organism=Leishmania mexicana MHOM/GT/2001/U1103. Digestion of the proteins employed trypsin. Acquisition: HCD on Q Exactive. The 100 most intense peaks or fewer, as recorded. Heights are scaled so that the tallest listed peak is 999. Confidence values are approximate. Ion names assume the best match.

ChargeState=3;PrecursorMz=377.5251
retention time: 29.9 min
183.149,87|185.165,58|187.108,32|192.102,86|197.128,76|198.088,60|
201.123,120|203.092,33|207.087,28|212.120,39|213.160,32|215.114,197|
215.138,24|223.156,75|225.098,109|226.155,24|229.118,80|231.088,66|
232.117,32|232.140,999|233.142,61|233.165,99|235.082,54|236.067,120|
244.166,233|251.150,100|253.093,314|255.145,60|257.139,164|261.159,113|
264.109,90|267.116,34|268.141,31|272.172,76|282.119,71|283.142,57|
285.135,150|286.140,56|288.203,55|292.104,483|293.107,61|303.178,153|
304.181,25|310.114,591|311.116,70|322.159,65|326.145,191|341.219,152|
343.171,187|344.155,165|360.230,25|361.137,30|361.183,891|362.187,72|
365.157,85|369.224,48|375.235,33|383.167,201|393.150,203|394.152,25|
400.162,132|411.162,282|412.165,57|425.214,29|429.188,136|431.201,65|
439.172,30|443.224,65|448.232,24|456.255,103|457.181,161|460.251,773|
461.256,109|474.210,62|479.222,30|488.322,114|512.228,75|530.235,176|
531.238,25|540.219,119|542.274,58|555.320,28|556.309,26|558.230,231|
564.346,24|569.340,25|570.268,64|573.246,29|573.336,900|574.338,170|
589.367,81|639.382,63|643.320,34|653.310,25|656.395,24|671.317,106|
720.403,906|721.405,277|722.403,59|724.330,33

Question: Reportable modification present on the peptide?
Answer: Negative.

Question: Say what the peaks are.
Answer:
y2 +GR	232.14
y3 +E	361.18
y4 +V	460.25
y5 +L	573.34
y6 +F	720.40
b4	411.16
b5 +F	558.23
b6 +L	671.32
y2-NH3	215.11
y3-H2O	343.17
y3-NH3	344.16
y4-NH3	443.22
y5-H2O	555.32
y5-NH3	556.31
b4-H2O	393.15
b5-H2O	540.22
b6-H2O	653.31
a4	383.17
a5	530.24
a6	643.32
internal-LV-CO	185.17
internal-VE-CO	201.12
internal-LV	213.16
internal-DH-CO	225.10
internal-VE	229.12
internal-FL-CO	233.17
internal-DH	253.09
internal-HF-CO	257.14
internal-FL	261.16
internal-HF	285.14
internal-VEG	286.14
internal-GDH	310.11
internal-FLV	360.23
internal-DHF	400.16
internal-GDHF	457.18
y2 13C	233.14
internal-GDH 13C	311.12
y3 13C	362.19
b4-H2O 13C	394.15
b4 13C	412.17
y4 13C	461.26
a5 13C	531.24
y5 13C	574.34
y6 13C	721.41
y6 13C2	722.40

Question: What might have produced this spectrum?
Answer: TGDHFLVEGR
Conf.: very strong, 99%

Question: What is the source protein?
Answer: Heat shock protein-like protein (LMXM_31_1940, E9B2X2), residues 195 to 204.